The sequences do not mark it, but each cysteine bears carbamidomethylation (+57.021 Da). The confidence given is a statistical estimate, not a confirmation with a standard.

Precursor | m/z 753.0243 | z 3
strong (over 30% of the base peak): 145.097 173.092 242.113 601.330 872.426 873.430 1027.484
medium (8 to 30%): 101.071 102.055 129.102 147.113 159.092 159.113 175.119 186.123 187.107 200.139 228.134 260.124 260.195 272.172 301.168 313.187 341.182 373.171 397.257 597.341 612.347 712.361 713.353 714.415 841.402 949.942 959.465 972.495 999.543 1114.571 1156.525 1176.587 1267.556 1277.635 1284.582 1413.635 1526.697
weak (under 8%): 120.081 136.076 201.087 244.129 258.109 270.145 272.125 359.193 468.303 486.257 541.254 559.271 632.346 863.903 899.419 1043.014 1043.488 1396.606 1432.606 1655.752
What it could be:
1. TASVTAAELEQEWEDEAHLK (prob. 99%)
Modified residues: none; Molecular formula: C97H149N25O37; Precursor mass error: -1.6 ppm; Intensity explained: 65%; Cleavages seen: 17 of 19; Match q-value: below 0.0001; Order not shown by the fragments: T1-A2, E16-A17
Explained peaks: 101.071 = imm(Q) | 102.055 = imm(E) | 129.102 = y(1)-H2O | 145.097 = a(2) | 147.113 = y(1) | 159.092 = imm(W) | 159.113 = int SV-CO | 173.092 = b(2) | 187.107 = int SV | 201.087 = int AE | 242.113 = b(3)-H2O | 244.129 = int TAA | 258.109 = int EQ | 260.124 = b(3) | 260.195 = y(2) | 272.125 = int AAE | 341.182 = b(4)-H2O | 359.193 = b(4) | 373.171 = int TAAE | 397.257 = y(3) | 597.341 = y(5) | 712.361 = y(6) | 713.353 = b(8)-H2O | 841.402 = y(7) | 863.903 = y(14)++ | 899.419 = y(15)++ | 949.942 = y(16)++ | 1027.484 = y(8) | 1156.525 = y(9) | 1267.556 = y(10)-NH3 | 1284.582 = y(10) | 1396.606 = y(11)-NH3 | 1413.635 = y(11) | 1526.697 = y(12) | 1655.752 = y(13)

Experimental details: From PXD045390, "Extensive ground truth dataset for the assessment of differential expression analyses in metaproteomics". A ground-truth metaproteomics dataset built to benchmark statistical methods for differential protein abundance. Six microbes were grown in biological quadruplicate under one or two conditions (temperature, light, medium, or closely related strains) and their peptides were mixed at defined ratios into three background matrices (mouse feces, sterile corn root, gnotobiotic mouse feces), giving 13 mixes of different complexity in quadruplicate; pure cultures were also measured. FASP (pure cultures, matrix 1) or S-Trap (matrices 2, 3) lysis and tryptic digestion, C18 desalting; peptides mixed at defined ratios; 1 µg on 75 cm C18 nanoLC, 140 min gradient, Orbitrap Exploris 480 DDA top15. The proteins were cleaved with trypsin. Fragmentation by HCD; spectra measured on Orbitrap Exploris 480.